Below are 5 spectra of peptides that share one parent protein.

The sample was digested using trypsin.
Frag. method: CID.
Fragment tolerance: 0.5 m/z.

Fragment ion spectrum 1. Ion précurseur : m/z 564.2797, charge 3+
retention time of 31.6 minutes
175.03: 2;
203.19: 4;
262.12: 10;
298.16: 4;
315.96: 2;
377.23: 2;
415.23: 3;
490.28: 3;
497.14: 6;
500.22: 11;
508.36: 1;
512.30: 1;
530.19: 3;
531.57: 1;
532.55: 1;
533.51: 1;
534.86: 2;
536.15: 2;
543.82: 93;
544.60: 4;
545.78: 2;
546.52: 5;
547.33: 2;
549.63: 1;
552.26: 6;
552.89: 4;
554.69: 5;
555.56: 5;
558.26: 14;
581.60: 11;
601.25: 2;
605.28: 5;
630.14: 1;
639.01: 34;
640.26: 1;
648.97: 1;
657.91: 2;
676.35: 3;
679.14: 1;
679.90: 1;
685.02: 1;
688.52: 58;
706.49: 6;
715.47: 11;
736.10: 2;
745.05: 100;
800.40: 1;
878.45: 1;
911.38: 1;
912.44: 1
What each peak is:
y2 +SR: 262.12
y4 +ID: 490.28
y5 +D: 605.28
y6 +A: 676.35
y10^2: 552.89
y11^2 +G: 581.60
y12^2 +D: 639.01
y13^2 +V: 688.52
y14^2 +I: 745.05
b2 +TT: 203.19
b4 +IV: 415.23
b5 +D: 530.19
b11^2: 543.82
b12^2 +D: 601.25
b13^2 +I: 657.91
b14^2 +D: 715.47
b3-H2O: 298.16
b10-NH3^2: 500.22
b14-H2O^2: 706.49
p-H2O^3: 558.26
Best match: TTIVDGEGNKADIDSR
Conf.: 99%

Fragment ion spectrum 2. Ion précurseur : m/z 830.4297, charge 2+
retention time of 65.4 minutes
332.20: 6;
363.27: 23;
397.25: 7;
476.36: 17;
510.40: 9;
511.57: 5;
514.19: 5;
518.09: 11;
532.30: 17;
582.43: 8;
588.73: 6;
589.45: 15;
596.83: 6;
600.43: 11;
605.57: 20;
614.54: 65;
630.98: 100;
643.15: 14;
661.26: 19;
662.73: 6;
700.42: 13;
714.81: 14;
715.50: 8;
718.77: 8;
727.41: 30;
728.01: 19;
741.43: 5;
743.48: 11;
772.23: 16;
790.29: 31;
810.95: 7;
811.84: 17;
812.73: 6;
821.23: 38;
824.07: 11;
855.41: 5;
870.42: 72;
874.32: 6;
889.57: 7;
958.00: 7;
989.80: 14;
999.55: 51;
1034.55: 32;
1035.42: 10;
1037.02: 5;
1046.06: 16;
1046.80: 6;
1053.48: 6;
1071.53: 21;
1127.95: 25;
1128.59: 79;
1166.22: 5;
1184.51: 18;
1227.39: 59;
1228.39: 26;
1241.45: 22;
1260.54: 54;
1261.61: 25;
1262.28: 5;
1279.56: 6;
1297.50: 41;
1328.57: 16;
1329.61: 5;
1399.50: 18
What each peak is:
y3 +TDK: 363.27
y4 +I: 476.36
y5 +L: 589.45
y8 +PAI: 870.42
y9 +E: 999.55
y10 +E: 1128.59
y11 +L: 1241.45
y12 +S: 1328.57
y13 +A: 1399.50
y13^2: 700.42
b3 +MEA: 332.20
b5 +SL: 532.30
b6 +E: 661.26
b7 +E: 790.29
b10 +PAI: 1071.53
b11 +L: 1184.51
b12 +I: 1297.50
b5-H2O: 514.19
b6-H2O: 643.15
b7-H2O: 772.23
b10-H2O: 1053.48
b12-H2O: 1279.56
p-H2O^2: 821.23
y12 13C: 1329.61
Best match: MEASLEEPAILITDK
Conf.: 99%

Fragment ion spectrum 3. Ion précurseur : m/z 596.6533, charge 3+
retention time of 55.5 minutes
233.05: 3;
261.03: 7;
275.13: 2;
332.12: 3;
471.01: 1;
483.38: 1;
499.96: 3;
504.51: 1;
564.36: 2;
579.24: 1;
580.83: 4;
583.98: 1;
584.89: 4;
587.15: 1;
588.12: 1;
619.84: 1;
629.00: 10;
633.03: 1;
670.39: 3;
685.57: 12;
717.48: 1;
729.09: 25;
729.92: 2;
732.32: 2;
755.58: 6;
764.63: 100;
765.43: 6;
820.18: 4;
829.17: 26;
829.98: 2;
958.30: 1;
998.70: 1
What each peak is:
y9: 998.70
y9^2: 499.96
y11^2 +EE: 629.00
y12^2 +L: 685.57
y13^2 +S: 729.09
y14^2 +A: 764.63
y15^2 +E: 829.17
b2 +ME: 261.03
b3 +A: 332.12
y14-H2O^2: 755.58
a2: 233.05
Best match: MEASLEEPAILITDKK
Conf.: 99%

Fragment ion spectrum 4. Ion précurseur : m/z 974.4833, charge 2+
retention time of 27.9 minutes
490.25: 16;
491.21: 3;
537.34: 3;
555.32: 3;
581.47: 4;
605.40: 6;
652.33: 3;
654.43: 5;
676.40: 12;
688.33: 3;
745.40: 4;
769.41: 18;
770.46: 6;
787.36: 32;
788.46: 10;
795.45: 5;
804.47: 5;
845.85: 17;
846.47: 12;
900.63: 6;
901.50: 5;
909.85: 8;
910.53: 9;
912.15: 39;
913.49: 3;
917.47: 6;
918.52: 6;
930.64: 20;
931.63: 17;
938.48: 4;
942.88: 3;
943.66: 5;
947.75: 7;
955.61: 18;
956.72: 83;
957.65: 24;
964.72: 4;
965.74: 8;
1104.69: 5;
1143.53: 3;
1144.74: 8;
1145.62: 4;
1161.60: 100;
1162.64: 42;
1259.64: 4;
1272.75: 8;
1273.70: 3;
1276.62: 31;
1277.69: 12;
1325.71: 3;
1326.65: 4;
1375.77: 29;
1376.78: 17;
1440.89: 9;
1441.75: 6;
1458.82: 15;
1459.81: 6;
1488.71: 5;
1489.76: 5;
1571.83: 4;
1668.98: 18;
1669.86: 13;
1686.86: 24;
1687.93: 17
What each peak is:
y4: 490.25
y5 +D: 605.40
y6 +A: 676.40
y7 +K: 804.47
y8 +N: 918.52
y10 +EG: 1104.69
y11 +G: 1161.60
y11^2: 581.47
y12 +D: 1276.62
y13 +V: 1375.77
y13^2: 688.33
y14 +I: 1488.71
y15^2 +T: 795.45
y16^2 +T: 845.85
b7: 787.36
b12: 1272.75
b14 +AD: 1458.82
b16 +ID: 1686.86
y11-H2O: 1143.53
y12-NH3: 1259.64
b5-H2O: 555.32
b6-H2O: 654.43
b7-H2O: 769.41
b9-H2O: 955.61
b13-H2O: 1325.71
b13-NH3: 1326.65
b14-H2O: 1440.89
b16-H2O: 1668.98
y4 13C: 491.21
b7 13C: 788.46
y11 13C: 1162.64
b12 13C: 1273.70
y12 13C: 1277.69
y13 13C: 1376.78
b14 13C: 1459.81
y14 13C: 1489.76
b16 13C: 1687.93
Best match: EKTTIVDGEGNKADIDSR
Conf.: 99%

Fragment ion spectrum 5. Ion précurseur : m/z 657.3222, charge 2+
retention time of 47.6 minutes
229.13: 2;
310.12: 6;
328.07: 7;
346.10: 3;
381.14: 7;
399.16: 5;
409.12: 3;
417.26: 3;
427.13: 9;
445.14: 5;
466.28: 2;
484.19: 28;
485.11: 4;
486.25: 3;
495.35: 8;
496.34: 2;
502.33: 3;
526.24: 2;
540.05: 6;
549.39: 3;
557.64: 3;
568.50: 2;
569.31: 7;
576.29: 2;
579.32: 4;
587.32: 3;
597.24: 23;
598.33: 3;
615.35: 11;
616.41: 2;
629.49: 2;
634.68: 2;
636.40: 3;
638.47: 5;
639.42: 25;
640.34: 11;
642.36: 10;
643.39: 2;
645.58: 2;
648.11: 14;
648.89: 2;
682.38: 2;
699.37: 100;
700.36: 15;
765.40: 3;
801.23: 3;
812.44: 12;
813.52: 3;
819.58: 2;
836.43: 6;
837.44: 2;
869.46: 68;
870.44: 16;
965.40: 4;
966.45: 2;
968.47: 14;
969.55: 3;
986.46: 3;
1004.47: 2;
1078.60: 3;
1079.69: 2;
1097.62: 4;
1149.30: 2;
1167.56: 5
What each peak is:
y2 +YK: 310.12
y3 +A: 381.14
y4 +N: 495.35
y5 +F: 642.36
y6 +G: 699.37
y7 +I: 812.44
y8 +G: 869.46
y9 +V: 968.47
y10 +E: 1097.62
y10^2: 549.39
b3 +ESE: 346.10
b4 +V: 445.14
b5 +G: 502.33
b6 +I: 615.35
b10: 1004.47
y6-NH3: 682.38
b3-H2O: 328.07
b4-H2O: 427.13
b5-H2O: 484.19
b6-H2O: 597.24
b10-H2O: 986.46
a4: 417.26
a6: 587.32
p-H2O^2: 648.11
b5-H2O 13C: 485.11
y4 13C: 496.34
b6-H2O 13C: 598.33
b6 13C: 616.41
y5 13C: 643.39
y6 13C: 700.36
y7 13C: 813.52
y8 13C: 870.44
y9 13C: 969.55
Best match: ESEVGIGFNAYK
Conf.: 99%

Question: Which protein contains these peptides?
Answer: Chaperonin GroEL (groEL, A0A1M5YVS5, Butyrivibrio fibrisolvens).

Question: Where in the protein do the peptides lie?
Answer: MEASLEEPAILITDK (209-223), MEASLEEPAILITDKK (209-224), EKTTIVDGEGNKADIDSR (326-343), TTIVDGEGNKADIDSR (328-343), ESEVGIGFNAYK (470-481).

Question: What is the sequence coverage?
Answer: covered=46; length=538 residues; coverage=9%